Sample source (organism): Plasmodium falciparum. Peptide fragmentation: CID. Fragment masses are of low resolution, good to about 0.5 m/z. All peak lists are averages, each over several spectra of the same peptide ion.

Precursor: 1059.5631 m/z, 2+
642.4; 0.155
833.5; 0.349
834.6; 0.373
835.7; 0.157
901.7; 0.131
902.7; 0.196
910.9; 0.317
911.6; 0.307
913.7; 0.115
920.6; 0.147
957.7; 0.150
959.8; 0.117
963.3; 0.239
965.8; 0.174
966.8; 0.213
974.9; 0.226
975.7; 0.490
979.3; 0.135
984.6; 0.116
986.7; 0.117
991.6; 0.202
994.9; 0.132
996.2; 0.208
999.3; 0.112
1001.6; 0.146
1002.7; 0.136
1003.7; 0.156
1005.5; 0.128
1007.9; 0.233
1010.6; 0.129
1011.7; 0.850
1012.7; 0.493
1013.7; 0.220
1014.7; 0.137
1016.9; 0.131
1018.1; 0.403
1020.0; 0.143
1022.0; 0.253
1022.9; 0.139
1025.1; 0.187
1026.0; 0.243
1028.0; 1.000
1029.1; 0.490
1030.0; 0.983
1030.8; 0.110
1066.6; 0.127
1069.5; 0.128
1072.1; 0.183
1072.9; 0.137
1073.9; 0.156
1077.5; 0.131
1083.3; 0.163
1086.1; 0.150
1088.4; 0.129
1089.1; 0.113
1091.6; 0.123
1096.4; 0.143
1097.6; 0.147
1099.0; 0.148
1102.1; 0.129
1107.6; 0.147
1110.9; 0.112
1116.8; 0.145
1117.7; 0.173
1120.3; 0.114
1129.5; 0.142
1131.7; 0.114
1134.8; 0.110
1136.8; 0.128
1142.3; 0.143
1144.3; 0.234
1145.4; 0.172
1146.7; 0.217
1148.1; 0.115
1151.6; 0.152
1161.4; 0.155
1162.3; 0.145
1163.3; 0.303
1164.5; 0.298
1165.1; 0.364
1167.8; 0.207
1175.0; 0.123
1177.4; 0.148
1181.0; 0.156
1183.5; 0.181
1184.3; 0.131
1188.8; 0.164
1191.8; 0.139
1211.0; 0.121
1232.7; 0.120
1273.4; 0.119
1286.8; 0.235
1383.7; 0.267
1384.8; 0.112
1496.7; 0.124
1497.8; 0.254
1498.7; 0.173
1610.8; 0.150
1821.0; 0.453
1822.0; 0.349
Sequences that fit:
* GIKPILNGYDTIGQAQSGTGK (90%)
PTMs: none
Matched intensity: 4%
Bond coverage: 3 of 20
Annotated peaks: 833.5: y9 | 910.9: y18++ | 1496.7: y15